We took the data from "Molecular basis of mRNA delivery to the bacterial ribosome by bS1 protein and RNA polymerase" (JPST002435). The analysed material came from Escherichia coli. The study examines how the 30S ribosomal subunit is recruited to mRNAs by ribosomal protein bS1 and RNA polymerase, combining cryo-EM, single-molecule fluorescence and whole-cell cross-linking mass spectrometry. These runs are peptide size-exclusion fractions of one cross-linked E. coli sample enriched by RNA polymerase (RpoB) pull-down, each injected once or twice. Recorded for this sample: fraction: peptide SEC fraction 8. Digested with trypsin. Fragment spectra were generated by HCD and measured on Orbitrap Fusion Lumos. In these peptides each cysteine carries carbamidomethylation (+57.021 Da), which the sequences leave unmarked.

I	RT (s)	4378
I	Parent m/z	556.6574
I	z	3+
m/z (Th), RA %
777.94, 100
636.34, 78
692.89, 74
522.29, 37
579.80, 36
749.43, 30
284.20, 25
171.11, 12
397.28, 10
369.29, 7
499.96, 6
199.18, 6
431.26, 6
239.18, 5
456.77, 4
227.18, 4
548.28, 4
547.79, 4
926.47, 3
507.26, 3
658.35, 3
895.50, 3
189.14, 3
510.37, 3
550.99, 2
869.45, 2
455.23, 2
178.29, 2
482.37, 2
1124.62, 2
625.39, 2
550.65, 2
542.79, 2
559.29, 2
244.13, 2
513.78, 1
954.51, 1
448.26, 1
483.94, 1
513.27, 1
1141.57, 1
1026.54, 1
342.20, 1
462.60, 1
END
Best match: IGLLLDMPLRDIE(+14.02)R
Match probability: 60%
Not ruled out: IGLLLDMPLRDIER(+14.02) [25%]
Protein: DNA-directed RNA polymerase subunit beta' (rpoC, P0A8T8)
Position in protein: 124-137
Ions assigned (best match): 431.26 -> y3; 456.77 -> y7++; 522.29 -> y8++; 579.80 -> y9++; 636.34 -> y10++; 692.89 -> y11++; 749.43 -> y12++; 499.96 -> y12+++; 777.94 -> y13++; 171.11 -> b2; 284.20 -> b3; 397.28 -> b4; 510.37 -> b5; 625.39 -> b6; 895.50 -> y7-NH3; 448.26 -> y7-NH3++; 1026.54 -> y8-NH3; 513.78 -> y8-NH3++; 1141.57 -> y9-NH3; 369.29 -> a4; 482.37 -> a5; 550.65 -> precursor-H2O+++; 199.18 -> int LL-CO; 227.18 -> int LL; 342.20 -> int LLD; 550.99 -> precursor-H2O+++ M+1